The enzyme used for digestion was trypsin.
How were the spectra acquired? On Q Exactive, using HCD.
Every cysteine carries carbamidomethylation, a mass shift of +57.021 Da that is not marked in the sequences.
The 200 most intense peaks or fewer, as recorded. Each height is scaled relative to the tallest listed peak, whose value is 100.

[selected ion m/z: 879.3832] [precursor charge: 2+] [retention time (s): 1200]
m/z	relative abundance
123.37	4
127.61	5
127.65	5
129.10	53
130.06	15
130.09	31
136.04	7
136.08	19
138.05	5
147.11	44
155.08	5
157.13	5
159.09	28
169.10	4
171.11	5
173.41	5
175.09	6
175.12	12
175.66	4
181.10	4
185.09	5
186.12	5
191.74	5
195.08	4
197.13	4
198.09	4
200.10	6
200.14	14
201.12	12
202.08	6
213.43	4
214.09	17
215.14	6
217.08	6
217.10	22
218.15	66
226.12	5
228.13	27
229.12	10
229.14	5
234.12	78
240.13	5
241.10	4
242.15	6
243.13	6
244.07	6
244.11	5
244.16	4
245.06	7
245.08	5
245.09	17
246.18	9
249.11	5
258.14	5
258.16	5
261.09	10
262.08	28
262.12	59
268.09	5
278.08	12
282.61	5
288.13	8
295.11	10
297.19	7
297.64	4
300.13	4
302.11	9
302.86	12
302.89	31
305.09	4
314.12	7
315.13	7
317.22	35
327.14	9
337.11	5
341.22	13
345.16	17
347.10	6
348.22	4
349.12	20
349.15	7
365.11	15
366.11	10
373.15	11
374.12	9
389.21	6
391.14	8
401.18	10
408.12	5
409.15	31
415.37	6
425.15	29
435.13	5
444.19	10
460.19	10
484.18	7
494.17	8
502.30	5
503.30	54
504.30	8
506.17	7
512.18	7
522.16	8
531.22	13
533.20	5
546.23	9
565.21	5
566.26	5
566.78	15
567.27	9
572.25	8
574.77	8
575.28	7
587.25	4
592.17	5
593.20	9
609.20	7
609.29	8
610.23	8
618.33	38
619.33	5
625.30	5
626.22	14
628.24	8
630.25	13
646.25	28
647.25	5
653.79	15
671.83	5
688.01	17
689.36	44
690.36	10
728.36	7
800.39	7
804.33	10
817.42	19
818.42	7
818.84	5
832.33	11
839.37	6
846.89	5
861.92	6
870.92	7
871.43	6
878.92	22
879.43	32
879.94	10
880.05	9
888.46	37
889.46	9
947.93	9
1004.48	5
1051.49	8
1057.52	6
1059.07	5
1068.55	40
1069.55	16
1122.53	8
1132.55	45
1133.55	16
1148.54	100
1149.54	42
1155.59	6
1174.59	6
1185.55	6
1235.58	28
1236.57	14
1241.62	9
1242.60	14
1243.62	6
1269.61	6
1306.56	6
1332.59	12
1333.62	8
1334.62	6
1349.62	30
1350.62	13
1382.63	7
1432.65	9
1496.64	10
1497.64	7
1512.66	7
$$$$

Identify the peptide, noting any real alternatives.
NFM[Oxidation]NSPM[Dioxidation]AQADWVAK
Est. probability: 90%

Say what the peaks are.
ion	m/z
y1-H2O	129.10
y1-NH3	130.09
y1	147.11
imm W	159.09
int(VA)	171.11
int(SP)	185.09
int(AQ)	200.10
y2-H2O	200.14
y2-NH3	201.12
int(NS)	202.08
y2	218.15
a2	234.12
b2-H2O	244.11
b2-NH3	245.09
int(PM[Dioxidation])	261.09
int(M[Oxidation]N)	262.08
b2	262.12
int(FM[Oxidation])	295.11
int(DW)	302.11
int(QAD)	315.13
y3	317.22
b3-CH4SO	345.16
int(M[Oxidation]NS)	349.12
int(ADW)	373.15
b3-H2O	391.14
int(DWV)	401.18
b3	409.15
int(PM[Dioxidation]AQ)	460.19
y4	503.30
y4 13C	504.30
b4-NH3	506.17
int(PM[Dioxidation]AQA)	531.22
b5-CH4SO	546.23
y10-NH3 2+	566.26
y10 2+	574.77
y10 2+ 13C	575.28
b5-NH3	593.20
y11-H2O 2+	609.29
b5	610.23
y5	618.33
y5 13C	619.33
int(PM[Dioxidation]AQAD)	646.25
int(PM[Dioxidation]AQAD) 13C	647.25
y6	689.36
y6 13C	690.36
y7-NH3	800.39
y7	817.42
y7 13C	818.42
y8-NH3	871.43
y8	888.46
y8 13C	889.46
y9	1051.49
y10	1148.54
y10 13C	1149.54
y11	1235.58
y11 13C	1236.57
y12-NH3	1332.59
y12	1349.62
y12 13C	1350.62
y13-CH4SO	1432.65
y13	1496.64
y13 13C	1497.64

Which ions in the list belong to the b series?
b2, b3 and b5.

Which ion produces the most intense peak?
m/z 1148.54: y10, the last 10 residues (PMAQADWVAK), charge 1+.

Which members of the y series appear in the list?
y1, y2, y3, y4, y5, y6, y7, y8, y9, y10, y11, y12 and y13.

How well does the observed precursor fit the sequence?
Against the calculated m/z of 879.3847, the error is -1.7 ppm.